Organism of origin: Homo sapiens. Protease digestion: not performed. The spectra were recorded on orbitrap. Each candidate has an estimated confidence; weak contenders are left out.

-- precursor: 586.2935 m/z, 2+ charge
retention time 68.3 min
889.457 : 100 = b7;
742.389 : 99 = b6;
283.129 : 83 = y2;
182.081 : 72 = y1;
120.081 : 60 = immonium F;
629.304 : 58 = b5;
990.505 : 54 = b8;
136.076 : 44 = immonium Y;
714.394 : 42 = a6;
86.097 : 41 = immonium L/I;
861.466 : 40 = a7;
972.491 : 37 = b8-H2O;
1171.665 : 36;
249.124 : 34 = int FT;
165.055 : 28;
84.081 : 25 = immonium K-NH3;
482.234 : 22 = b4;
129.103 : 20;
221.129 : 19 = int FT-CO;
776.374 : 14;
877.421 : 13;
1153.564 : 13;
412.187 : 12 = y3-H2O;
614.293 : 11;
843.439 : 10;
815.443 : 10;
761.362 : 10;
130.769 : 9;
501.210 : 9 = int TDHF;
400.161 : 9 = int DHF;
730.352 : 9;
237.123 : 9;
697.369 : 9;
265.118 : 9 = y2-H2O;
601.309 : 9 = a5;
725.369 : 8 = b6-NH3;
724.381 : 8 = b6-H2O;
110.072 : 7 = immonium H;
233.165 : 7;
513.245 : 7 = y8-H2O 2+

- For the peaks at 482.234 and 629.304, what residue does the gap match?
  Gap 147.070: phenylalanine (F), residue mass 147.068.

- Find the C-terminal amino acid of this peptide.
  Tyrosine [Y].

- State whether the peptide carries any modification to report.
  No, none to report.

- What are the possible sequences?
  {"KTDHFIFTY": 0.99}

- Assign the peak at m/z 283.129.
  That peak, m/z 283.129, is y2: the last 2 residues (TY), charge 1+.

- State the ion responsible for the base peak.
  That peak, m/z 889.457, is b7: the first 7 residues (KTDHFIF), charge 1+.

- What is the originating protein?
  Leucine-rich repeat-containing protein 42 (LRRC42, Q9Y546), residues 68 to 76.